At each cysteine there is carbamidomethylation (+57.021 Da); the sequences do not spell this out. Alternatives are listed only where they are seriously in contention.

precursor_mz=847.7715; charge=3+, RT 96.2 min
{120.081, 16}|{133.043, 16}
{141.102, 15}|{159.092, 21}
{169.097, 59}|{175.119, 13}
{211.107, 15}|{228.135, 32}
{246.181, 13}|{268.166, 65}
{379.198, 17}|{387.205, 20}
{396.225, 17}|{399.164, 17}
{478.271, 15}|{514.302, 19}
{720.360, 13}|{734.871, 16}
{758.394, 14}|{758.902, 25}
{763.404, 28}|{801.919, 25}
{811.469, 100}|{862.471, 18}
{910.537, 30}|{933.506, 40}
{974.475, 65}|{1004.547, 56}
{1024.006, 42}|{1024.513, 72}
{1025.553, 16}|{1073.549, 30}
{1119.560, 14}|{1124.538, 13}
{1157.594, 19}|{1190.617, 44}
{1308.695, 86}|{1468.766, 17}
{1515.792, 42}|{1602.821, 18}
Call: LNPAVVSEESPDLWAAVMKEEVK
Match confidence: 0.99
Modified residues: none
Molecular formula: C113H181N27O37S
Monoisotopic mass: 2540.2832 Da
Bond coverage: 12 of 22
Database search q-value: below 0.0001
Organism: Toxoplasma gondii
Neutral mass: 2540.293 Da
Stretches of unproven order: L1-N2, P3-A4, S7-E9, P11-L13, M18-E21, V22-K23
What each peak is: 141.102 [int PA-CO]; 159.092 [imm(W)]; 169.097 [int PA]; 211.107 [b2-NH3]; 228.135 [b2]; 246.181 [y2]; 268.166 [int PAV]; 379.198 [b4-NH3]; 396.225 [b4]; 478.271 [b5-NH3]; 758.394 [y13++]; 758.902 [y13++ isotope]; 763.404 [y6]; 801.919 [y14++]; 862.471 [y7]; 933.506 [y8]; 974.475 [y17++]; 1004.547 [y9]; 1024.006 [y18++]; 1024.513 [y18++ isotope]; 1073.549 [y19++]; 1157.594 [y21++]; 1190.617 [y10]; 1515.792 [y13]; 1602.821 [y14]

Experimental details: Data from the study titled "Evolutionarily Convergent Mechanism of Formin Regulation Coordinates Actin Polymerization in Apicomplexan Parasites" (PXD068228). The sample was obtained from Toxoplasma gondii ME49. Bead-bound proteins boiled in reducing buffer, partly separated on 12% Bis-Tris gel, Coomassie-stained, excised, reduced, alkylated, trypsin-digested in gel; 2 h C18 nanoLC on Orbitrap Eclipse, data-dependent HCD MS2. Experimental condition: strain: ME49; extract: in-gel tryptic digest. Digestion of the proteins employed trypsin. Instrument used: Orbitrap Eclipse.